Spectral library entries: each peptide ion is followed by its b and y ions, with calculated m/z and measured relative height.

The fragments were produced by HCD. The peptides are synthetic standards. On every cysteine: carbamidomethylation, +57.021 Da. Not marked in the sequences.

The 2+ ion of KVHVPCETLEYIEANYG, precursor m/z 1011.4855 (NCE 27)
239.103   29 y2
353.146   19 y3
424.183   14 y4
464.298   80 b4
553.225   9 y5
597.303   28 b10 2+
678.834   91 b11 2+
721.381   20 b6
735.376   64 b12 2+
799.898   92 b13 2+
835.416   99 b14 2+
892.438   100 b15 2+
951.472   13 b8
973.969   97 b16 2+
1064.556   13 b9
1193.598   38 b10
1356.662   28 b11
1469.746   24 b12

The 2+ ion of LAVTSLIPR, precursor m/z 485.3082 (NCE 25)
175.119   3 y1
185.128   69 b2
272.172   17 y2
284.197   18 b3
343.713   6 y6 2+
385.256   17 y3
393.248   14 y7 2+
472.277   3 b5
498.340   19 y4
585.372   59 y5
686.420   100 y6
698.445   2 b7
785.488   62 y7
856.525   19 y8

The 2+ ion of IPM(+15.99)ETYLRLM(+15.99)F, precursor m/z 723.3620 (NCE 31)
166.086   1 y1
211.144   4 b2
313.122   3 y2
426.206   2 y3
487.222   2 b4
510.763   2 b8 2+
582.307   7 y4
588.270   1 b5
618.294   3 y9 2+
640.823   3 b10 2+
666.820   100 y10 2+
695.391   7 y5
751.333   1 b6
858.454   9 y6
959.502   11 y7
1020.518   2 b8
1088.544   15 y8
1235.580   8 y9
1332.633   2 y10

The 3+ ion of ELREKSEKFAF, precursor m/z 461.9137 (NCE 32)
166.086   100 y1
237.123   19 y2
243.134   1 b2
328.690   3 b5 2+
364.684   2 y6 2+
372.206   4 b6 2+
384.192   3 y3
399.235   6 b3
493.253   4 y8 2+
500.775   22 b8 2+
512.287   9 y4
528.278   6 b4
574.309   20 b9 2+
609.828   37 b10 2+
641.329   6 y5
656.373   15 b5
728.361   10 y6
743.405   3 b6
856.456   1 y7
872.447   10 b7
1000.542   3 b8

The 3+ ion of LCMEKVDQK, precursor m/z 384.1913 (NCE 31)
147.113   70 y1
274.122   51 b2
275.171   100 y2
309.184   5 y5 2+
373.706   5 y6 2+
390.198   77 y3
405.162   5 b3
439.226   33 y7 2+
489.267   86 y4
519.241   51 y8 2+
617.362   74 y5
746.404   74 y6
877.445   19 y7

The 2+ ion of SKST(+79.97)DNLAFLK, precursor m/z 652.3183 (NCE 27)
147.113   73 y1
216.134   100 b2
260.197   67 y2
303.166   12 b3
407.265   38 y3
478.302   26 y4
484.180   9 b4
599.207   20 b5
608.802   22 y10 2+
705.429   33 y6
820.456   48 y7
826.334   13 b7
897.371   38 b8
1001.470   11 y8
1044.440   41 b9
1088.502   79 y9
1157.524   27 b10

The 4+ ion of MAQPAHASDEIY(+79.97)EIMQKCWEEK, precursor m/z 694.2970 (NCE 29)
147.113   17 y1
203.085   33 b2
276.155   22 y2
331.143   18 b3
405.198   6 y3
440.205   5 y6 2+
504.234   5 y7 2+
569.755   13 y8 2+
591.277   9 y4
626.297   8 y9 2+
690.818   9 y10 2+
751.308   20 y5
759.318   32 y17 3+
782.997   14 y18 3+
812.333   24 y11 2+
815.348   100 y19 3+
868.875   12 y12 2+
879.403   16 y6
881.713   26 y21 3+
1007.461   15 y7
1034.426   23 y15 2+
1069.944   20 y16 2+
1138.502   29 y8
1173.992   8 y18 2+
1222.519   17 y19 2+
1251.586   6 y9
1380.629   6 y10